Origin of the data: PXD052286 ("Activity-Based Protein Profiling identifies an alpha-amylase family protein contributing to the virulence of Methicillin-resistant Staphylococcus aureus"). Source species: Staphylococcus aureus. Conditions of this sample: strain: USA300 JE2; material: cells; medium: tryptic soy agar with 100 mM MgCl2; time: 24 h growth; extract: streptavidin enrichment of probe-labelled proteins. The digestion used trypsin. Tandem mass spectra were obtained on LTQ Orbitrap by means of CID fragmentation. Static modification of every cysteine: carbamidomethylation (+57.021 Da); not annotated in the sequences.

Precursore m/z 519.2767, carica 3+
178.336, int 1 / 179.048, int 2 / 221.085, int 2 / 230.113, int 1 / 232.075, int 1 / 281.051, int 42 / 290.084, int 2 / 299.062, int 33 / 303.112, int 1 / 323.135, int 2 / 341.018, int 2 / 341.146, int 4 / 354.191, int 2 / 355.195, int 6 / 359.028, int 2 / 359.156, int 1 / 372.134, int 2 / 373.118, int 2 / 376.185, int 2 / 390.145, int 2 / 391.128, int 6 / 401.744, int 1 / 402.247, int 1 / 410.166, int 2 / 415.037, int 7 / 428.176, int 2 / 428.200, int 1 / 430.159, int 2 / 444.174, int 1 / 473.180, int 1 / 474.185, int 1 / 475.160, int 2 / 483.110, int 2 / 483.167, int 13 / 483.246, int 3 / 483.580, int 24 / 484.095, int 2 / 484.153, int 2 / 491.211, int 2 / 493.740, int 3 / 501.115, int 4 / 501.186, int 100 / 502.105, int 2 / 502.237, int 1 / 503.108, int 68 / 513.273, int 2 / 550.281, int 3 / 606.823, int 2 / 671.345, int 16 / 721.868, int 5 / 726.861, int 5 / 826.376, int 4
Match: LTELILVDSMHER
Posterior probability: 90%
Elemental formula: C67H114N18O22S
Intensity explained: 8%
Bond coverage: 5 of 12
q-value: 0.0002
Neutral mass: 1554.808 Da
Order taken from the database: L6-R13
Peak assignments:
mz,ion
671.345,y11++
721.868,y12++
493.740,y8++
550.281,y9++
606.823,y10++
513.273,p-H2O+++